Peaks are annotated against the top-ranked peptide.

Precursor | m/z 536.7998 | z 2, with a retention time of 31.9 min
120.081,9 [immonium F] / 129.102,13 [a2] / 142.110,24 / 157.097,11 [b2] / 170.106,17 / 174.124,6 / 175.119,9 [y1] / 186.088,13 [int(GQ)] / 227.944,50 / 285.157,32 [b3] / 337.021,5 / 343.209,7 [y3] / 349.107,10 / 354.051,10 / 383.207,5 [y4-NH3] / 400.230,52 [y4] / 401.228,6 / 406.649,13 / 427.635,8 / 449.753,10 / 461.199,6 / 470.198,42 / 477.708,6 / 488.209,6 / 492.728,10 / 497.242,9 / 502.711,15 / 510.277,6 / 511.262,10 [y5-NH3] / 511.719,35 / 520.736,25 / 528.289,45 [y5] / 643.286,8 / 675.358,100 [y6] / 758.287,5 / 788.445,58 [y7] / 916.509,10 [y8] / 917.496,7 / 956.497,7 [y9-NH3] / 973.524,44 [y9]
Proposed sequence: VGQLFQGPAR (99%)
Molecular formula: C48H77N15O13
Share of listed intensity explained: 56%
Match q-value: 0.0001
Order not fixed by the main ion series: P8-A9

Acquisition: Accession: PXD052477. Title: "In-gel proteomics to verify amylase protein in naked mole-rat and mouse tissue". The study's record names Mus musculus and Heterocephalus glaber. Recorded for this sample: extract: in-gel tryptic digest. The digest was prepared with trypsin. The spectra come from Orbitrap Exploris 480, and fragmentation was by HCD.